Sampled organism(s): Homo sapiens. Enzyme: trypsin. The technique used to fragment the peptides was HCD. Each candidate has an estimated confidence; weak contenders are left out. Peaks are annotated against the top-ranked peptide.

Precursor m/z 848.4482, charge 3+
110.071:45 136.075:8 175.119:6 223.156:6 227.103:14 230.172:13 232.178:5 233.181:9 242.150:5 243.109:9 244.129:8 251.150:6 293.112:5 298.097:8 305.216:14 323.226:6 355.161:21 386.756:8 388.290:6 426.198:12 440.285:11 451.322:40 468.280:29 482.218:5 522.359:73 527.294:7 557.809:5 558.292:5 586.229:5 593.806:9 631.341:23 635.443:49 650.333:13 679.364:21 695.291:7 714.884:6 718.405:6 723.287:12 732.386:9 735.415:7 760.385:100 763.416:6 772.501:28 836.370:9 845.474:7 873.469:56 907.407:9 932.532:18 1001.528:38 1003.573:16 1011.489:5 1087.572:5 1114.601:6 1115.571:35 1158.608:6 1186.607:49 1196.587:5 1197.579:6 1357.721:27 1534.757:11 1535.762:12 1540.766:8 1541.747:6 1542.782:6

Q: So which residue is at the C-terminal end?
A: That is lysine (K).

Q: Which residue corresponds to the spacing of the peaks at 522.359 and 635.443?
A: They sit 113.084 apart, and that matches leucine or isoleucine (L/I) (residue mass 113.084).

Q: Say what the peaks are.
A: [(451.322, "y1"), (522.359, "y2"), (635.443, "y3"), (772.501, "y4"), (386.756, "y4²⁺"), (932.532, "y5"), (1003.573, "y6"), (1357.721, "y9"), (679.364, "y9²⁺"), (714.884, "y10²⁺"), (468.280, "b1"), (631.341, "b2"), (760.385, "b3"), (873.469, "b4"), (1001.528, "b5"), (1115.571, "b6"), (1186.607, "b7"), (1540.766, "b10"), (1011.489, "b14²⁺"), (1114.601, "y7-NH3"), (557.809, "y7-NH3²⁺"), (440.285, "a1"), (732.386, "a3"), (845.474, "a4"), (1087.572, "a6"), (1158.608, "a7"), (223.156, "internal HL-CO"), (227.103, "internal PE"), (242.150, "internal IQ"), (243.109, "internal QN"), (251.150, "internal HL"), (293.112, "internal YE"), (298.097, "internal C[+57.0215]H"), (355.161, "internal PEQ"), (426.198, "internal APEQ"), (482.218, "internal AC[+57.0215]HL"), (586.229, "internal PEQAC[+57.0215]"), (723.287, "internal PEQAC[+57.0215]H"), (110.071, "imm. H"), (136.075, "imm. Y"), (305.216, "tag ion")]

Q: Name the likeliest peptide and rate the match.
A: [+304.2071]-YYEIQNAPEQAC[+57.0215]HLAK[+304.2071], 99%

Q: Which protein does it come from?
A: 14-3-3 protein gamma (YWHAG, P61981), residues 183 to 198.

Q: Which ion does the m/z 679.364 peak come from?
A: You are looking at y9²⁺ at m/z 679.364, which corresponds to the last 9 residues (PEQACHLAK), charge 2+.

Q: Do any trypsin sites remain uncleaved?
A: Zero.

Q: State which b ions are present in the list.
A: b1, b2, b3, b4, b5, b6, b7, b10 and b14.